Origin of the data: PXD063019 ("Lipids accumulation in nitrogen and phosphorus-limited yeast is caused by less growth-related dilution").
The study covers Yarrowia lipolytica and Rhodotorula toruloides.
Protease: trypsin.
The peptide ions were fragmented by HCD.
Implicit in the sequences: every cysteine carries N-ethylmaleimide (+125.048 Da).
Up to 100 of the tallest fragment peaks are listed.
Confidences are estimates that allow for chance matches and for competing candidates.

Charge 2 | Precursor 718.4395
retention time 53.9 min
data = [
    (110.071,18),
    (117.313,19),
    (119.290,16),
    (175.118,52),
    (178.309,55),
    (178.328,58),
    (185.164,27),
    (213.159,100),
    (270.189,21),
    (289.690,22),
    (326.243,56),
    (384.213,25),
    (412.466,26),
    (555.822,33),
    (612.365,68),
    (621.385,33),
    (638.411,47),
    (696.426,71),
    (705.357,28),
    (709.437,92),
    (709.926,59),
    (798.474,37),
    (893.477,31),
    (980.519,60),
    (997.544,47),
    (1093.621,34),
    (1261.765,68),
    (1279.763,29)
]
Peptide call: LVLISGNTPPLRR
Match confidence: 90%
Other contenders: none
Chemical formula: C64H114N20O17
Calculated mass: 1434.8671 Da
Error: -1.8 ppm
Intensity explained: 66%
Backbone bonds with an ion: 5 of 12
Precursor neutral mass: 1434.864 Da
Peak annotations:
| m/z | ion |
|---|---|
| 175.118 | y1 |
| 638.411 | y5 |
| 997.544 | y9 |
| 555.822 | y10++ |
| 612.365 | y11++ |
| 213.159 | b2 |
| 326.243 | b3 |
| 798.474 | b8 |
| 1261.765 | b12 |
| 621.385 | y5-NH3 |
| 980.519 | y9-NH3 |
| 1093.621 | y10-NH3 |
| 185.164 | a2 |
| 709.437 | prec-H2O++ |
| 709.926 | prec-NH3++ |